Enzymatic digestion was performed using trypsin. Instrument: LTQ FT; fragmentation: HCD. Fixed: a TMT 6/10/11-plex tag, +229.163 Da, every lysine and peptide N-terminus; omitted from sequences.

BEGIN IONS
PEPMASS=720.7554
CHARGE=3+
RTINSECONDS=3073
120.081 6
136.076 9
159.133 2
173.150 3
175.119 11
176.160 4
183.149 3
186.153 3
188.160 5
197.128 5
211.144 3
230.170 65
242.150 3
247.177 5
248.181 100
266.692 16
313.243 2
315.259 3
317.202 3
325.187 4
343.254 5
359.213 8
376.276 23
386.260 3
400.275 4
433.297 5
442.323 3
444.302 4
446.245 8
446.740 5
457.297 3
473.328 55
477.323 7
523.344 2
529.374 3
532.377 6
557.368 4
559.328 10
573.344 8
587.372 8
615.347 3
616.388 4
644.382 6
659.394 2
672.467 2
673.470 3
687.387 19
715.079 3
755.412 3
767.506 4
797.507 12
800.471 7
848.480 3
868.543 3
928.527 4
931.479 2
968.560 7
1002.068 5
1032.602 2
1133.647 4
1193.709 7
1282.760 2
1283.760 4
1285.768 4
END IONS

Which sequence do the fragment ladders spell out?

Precursor m/z 720.7554, charge 3+, neutral mass 2159.244 Da.

y series read C-terminus first; origin at water plus a proton (19.018):
y1 175.119: +156.101 = R
y2 532.377: +357.258 = K(+229.16)
y ion 848.480: +316.103 = an unread stretch
y ion 1032.602: +184.122 = tentatively A + L/I, order unknown
y ion 1133.647: +101.045 = T
The gap from the last y ion to the whole peptide (MH+) is 1026.60, which corresponds to an unread stretch

The b series goes from the N-terminus, and its starting value is a proton (1.007):
b1 317.202: +316.195 = S with the terminal +229.16
b2 446.245: +129.043 = E
b3 559.328: +113.083 = L/I
b4 687.387: +128.059 = Q
b5 800.471: +113.084 = L/I
b6 928.527: +128.056 = Q

Joining the ladders at b 928.527 and y 1133.647: 99.08 = V

What the steps support is SELQLQVT[184.122][316.103]KR; they leave the rest open. Mass does not tell L from I, so L stands for either.

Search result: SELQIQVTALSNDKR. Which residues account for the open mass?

184.122 Da is AL, whose residues add up to 184.121.
316.103 Da is SND, whose residues add up to 316.102.
Whole peptide: calculated 2159.232 Da, measured 2159.244.

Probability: 0.90
Assigned peaks: 175.119 = y1, 532.377 = y2, 266.692 = y2^2, 848.480 = y5, 1032.602 = y7, 1133.647 = y8, 317.202 = b1, 446.245 = b2, 559.328 = b3, 687.387 = b4, 800.471 = b5, 928.527 = b6, 659.394 = a4, 715.079 = parent-NH3^3, 230.170 = intact tag